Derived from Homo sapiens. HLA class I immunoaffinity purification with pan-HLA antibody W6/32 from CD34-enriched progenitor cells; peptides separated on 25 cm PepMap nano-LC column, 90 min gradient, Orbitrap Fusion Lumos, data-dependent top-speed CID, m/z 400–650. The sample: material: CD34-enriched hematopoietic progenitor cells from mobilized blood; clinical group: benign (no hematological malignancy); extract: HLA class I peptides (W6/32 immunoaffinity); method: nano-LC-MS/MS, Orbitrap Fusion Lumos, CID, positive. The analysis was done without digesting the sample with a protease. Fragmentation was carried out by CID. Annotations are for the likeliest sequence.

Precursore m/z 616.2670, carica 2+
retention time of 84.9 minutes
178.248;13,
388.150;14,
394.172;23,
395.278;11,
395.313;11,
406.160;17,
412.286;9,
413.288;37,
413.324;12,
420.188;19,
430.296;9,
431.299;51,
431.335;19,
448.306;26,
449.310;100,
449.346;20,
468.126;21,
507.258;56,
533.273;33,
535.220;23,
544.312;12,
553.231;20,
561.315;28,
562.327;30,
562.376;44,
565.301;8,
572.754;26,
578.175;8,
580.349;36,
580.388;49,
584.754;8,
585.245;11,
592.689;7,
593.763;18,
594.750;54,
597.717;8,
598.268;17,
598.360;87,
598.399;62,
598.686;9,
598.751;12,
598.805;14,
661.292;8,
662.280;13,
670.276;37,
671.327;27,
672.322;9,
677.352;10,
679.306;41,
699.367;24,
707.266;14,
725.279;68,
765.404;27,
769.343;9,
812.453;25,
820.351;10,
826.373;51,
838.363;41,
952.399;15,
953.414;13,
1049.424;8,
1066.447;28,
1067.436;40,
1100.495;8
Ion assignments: 394.172 (y3 +NNF); 507.258 (y4 +L); 679.306 (y6 +GD); 826.373 (y7 +F); 406.160 (b3 +EEF); 553.231 (b4 +F); 725.279 (b6 +GD); 838.363 (b7 +L); 952.399 (b8 +N); 1066.447 (b9 +N); 661.292 (y6-H2O); 662.280 (y6-NH3); 388.150 (b3-H2O); 535.220 (b4-H2O); 707.266 (b6-H2O); 820.351 (b7-H2O); 1049.424 (b9-NH3)
Leading candidate: EEFFGDLNNF (near certain, 99%)
Chemical formula: C57H74N12O19 | Monoisotopic mass: 1230.5193 Da | Precursor mass error: +0.1 ppm | Backbone bonds with an ion: 6 of 9 | Protein: Protein diaphanous homolog 2 (DIAPH2, O60879) | Position in protein: 989-998